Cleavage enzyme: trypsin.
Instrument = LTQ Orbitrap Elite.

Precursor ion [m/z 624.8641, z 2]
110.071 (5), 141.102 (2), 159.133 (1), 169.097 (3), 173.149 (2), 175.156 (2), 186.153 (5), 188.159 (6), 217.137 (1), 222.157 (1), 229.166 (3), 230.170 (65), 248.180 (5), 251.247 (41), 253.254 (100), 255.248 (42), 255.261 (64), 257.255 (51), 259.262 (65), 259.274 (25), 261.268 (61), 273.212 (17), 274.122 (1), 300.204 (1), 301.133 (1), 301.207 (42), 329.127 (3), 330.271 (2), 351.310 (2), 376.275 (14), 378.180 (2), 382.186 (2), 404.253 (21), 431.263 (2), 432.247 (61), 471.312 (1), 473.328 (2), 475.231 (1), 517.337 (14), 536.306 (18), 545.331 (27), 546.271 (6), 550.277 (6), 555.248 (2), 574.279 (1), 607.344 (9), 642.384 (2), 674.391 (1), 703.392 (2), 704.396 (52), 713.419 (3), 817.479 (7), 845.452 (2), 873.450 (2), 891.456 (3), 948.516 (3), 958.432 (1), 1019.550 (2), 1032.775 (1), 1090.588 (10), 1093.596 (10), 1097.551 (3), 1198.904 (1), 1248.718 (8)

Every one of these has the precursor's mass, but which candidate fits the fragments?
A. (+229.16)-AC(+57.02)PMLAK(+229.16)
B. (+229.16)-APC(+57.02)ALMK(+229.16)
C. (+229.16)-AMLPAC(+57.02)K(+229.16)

C ((+229.16)-AMLPAC(+57.02)K(+229.16)).

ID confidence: 99%
Assigned peaks: {"whole tag": 230.17, "a1": 273.21, "b1": 301.21, "internal PAC(+57.02)": 329.13, "y1": 376.28, "a2": 404.25, "b2": 432.25, "a3": 517.34, "y2": 536.31, "b3": 545.33, "y3": 607.34, "b4": 642.38, "y4": 704.40, "b5": 713.42, "y5": 817.48, "a6": 845.45, "b6": 873.45, "y6": 948.52, "precursor": 1248.72}